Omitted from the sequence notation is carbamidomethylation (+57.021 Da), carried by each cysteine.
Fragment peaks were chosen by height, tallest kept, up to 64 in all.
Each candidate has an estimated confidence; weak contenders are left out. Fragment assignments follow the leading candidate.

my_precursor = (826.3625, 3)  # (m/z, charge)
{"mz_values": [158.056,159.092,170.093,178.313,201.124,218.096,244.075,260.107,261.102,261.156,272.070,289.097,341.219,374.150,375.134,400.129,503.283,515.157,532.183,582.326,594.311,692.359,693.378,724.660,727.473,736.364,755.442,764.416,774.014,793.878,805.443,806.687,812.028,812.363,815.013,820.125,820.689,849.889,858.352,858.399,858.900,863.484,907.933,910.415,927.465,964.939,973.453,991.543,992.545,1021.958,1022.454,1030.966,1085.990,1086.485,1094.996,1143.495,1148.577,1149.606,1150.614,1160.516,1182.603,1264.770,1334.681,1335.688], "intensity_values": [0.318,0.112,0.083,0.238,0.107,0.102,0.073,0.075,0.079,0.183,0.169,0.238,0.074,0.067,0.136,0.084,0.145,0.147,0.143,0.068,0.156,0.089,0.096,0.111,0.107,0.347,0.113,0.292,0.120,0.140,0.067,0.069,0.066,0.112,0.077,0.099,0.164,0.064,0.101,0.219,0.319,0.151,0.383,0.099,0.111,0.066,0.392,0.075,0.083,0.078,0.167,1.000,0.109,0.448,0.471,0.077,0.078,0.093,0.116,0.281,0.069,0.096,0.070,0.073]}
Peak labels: y2 +NK (261.16) | y4 +EI (503.28) | y7 +YED (910.42) | y11++ (736.36) | y12++ +D (793.88) | y13++ +E (858.40) | y14++ +V (907.93) | y15++ +M (973.45) | y16++ +D (1030.97) | y17++ +Q (1095.00) | y18++ +M (1160.52) | y18+++ (774.01) | b1 +(+43.01)-N (158.06) | b2 +M (289.10) | b4 +QD (532.18) | y13-NH3++ (849.89) | y15-NH3++ (964.94) | y16-H2O++ (1021.96) | y16-NH3++ (1022.45) | y17-H2O++ (1085.99) | y17-NH3++ (1086.49) | b2-NH3 (272.07) | b3-NH3 (400.13) | b4-NH3 (515.16) | a2 (261.10) | precursor-NH3+++ (820.69) | MQ internal (260.11) | MQD internal (375.13) | y13++ M+1 (858.90)
Suggested sequence: (+43.01)-NMQDMVEDYRNKYEDEINK (0.55); or none of these (0.45)

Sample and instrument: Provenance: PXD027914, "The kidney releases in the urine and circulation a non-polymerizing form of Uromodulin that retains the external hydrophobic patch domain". Sampled organism(s): Homo sapiens. Sample details: method: Orbitrap Fusion Lumos, trypsin digest, EThcD. Proteins were digested with trypsin. Fragmentation technique: HCD.